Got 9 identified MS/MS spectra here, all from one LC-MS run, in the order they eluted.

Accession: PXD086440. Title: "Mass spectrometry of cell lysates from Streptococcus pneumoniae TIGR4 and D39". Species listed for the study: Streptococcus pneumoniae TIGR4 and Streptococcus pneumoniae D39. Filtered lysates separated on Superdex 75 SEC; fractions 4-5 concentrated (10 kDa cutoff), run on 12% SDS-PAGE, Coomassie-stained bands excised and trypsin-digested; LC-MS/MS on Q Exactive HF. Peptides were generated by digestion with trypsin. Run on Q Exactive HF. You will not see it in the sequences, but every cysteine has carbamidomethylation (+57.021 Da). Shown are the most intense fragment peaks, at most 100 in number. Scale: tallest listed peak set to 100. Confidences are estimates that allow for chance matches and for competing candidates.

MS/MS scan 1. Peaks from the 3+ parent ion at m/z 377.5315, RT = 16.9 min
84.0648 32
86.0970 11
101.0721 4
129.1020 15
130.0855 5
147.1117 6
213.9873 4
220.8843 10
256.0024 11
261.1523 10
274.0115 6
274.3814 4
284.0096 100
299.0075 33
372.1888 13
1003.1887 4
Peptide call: KEQQDLQNK, 0.90
Peak labels: 86.0970 immonium L/I, 101.0721 immonium Q, 129.1020 y1-H2O, 130.0855 y1-NH3, 147.1117 y1, 261.1523 y2, 372.1888 y3-NH3

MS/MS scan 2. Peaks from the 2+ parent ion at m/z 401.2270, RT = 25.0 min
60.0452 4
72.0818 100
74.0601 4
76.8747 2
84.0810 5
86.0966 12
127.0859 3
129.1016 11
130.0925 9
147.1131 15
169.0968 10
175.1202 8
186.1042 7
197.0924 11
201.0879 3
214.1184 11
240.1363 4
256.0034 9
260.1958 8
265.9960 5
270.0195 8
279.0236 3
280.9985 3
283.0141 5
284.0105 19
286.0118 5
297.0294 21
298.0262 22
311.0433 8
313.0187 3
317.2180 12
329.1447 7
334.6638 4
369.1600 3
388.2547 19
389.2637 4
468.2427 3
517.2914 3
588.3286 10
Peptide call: VNAEAGLK, 0.99
Peak labels: 72.0818 immonium V, 84.0810 immonium K-NH3, 86.0966 immonium L/I, 129.1016 y1-H2O, 147.1131 y1, 197.0924 b2-NH3, 201.0879 internal AE, 214.1184 b2, 260.1958 y2, 317.2180 y3, 329.1447 internal AEAG, 388.2547 y4, 517.2914 y5, 588.3286 y6

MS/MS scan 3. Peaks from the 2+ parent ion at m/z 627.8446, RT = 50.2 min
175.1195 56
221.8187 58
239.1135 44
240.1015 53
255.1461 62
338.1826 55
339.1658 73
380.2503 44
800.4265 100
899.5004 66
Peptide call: QQVVGDAPTLAR, 0.90
Peak labels: 175.1195 y1, 239.1135 b2-H2O, 240.1015 b2-NH3, 338.1826 b3-H2O, 339.1658 b3-NH3, 800.4265 y8, 899.5004 y9

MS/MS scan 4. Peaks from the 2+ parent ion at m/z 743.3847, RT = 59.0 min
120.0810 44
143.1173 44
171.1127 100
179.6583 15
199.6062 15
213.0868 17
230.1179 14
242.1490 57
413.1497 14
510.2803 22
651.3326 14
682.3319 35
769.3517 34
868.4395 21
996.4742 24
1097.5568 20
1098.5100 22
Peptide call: VAAFTGAVSGDTYVK, 0.90
Peak labels: 120.0810 immonium F, 143.1173 a2, 171.1127 b2, 242.1490 b3, 682.3319 y6, 868.4395 y8, 1097.5568 y11

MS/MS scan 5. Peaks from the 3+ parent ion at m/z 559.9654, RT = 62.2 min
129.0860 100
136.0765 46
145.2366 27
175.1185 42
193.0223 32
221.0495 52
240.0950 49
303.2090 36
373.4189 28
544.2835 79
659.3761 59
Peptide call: EQEIKDYIDQIKR, 0.90
Peak labels: 136.0765 immonium Y, 175.1185 y1, 240.0950 b2-H2O, 303.2090 y2, 659.3761 y5

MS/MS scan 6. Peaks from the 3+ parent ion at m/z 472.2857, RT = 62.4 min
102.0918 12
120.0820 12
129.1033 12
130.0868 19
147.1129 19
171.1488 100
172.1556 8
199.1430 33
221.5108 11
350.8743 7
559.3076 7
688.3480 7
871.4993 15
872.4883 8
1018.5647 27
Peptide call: VVVVFGTRPEAIK, 0.90
Peak labels: 120.0820 immonium F, 129.1033 y1-H2O, 130.0868 y1-NH3, 147.1129 y1, 171.1488 a2, 199.1430 b2, 871.4993 y8, 1018.5647 y9

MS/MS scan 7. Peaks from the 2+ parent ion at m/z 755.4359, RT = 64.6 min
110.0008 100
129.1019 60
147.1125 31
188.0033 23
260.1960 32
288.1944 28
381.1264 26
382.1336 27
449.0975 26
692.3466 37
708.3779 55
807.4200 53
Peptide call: TGLHEAVVTGTALIK, 0.90
Peak labels: 129.1019 y1-H2O, 147.1125 y1, 260.1960 y2, 708.3779 b7, 807.4200 b8

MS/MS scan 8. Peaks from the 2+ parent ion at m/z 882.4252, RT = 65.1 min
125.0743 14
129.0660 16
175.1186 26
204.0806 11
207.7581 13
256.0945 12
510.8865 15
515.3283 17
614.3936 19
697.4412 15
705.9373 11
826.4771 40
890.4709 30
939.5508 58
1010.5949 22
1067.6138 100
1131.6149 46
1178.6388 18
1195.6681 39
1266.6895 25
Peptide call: GSECAQGAIEM[+15.9949]VNLIR, 0.90
Peak labels: 175.1186 y1, 256.0945 b3-H2O, 515.3283 y4, 614.3936 y5, 826.4771 y7-CH4SO, 890.4709 y7, 1010.5949 y9-CH4SO, 1067.6138 y10-CH4SO, 1131.6149 y10, 1195.6681 y11-CH4SO

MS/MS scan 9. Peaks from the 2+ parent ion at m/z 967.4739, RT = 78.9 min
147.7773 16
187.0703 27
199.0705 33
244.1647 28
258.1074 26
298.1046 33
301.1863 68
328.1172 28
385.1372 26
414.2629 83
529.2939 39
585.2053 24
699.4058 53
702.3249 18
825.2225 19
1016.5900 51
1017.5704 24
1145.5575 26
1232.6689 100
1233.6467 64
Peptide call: DTEGEAVSEGFLGLDIGPK, 0.90
Peak labels: 187.0703 internal EG, 199.0705 b2-H2O, 244.1647 y2, 258.1074 internal GEA, 301.1863 y3, 328.1172 b3-H2O, 385.1372 b4-H2O, 414.2629 y4, 529.2939 y5, 585.2053 b6-H2O, 699.4058 y7, 1016.5900 y10, 1232.6689 y12